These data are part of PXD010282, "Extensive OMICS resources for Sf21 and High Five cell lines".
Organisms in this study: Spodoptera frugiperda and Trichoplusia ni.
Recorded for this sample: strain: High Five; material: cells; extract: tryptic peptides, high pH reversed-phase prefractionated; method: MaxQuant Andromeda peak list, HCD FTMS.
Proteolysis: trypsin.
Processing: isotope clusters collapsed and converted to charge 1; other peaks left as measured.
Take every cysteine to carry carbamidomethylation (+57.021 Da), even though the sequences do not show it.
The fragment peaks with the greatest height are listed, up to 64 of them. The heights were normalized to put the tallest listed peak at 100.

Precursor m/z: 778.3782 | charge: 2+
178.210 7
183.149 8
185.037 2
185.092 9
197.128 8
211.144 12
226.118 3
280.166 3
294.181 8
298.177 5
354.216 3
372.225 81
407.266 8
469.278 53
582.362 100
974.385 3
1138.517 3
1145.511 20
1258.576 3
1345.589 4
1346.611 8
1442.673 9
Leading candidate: LPSLSEDDTEPPQK 0.90
PTMs: none | Elemental formula: C66H106N16O27 | Precursor error: +0.3 ppm | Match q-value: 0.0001 | Species: Trichoplusia ni | Measured neutral mass: 1554.742 Da
Peak annotations: 183.149 [a2] | 185.092 [internal-PS] | 211.144 [b2] | 226.118 [internal-PQ] | 280.166 [b3-H2O] | 298.177 [b3] | 354.216 [y3-H2O] | 372.225 [y3] | 469.278 [y4] | 1145.511 [y10] | 1258.576 [y11] | 1345.589 [y12] | 1442.673 [y13]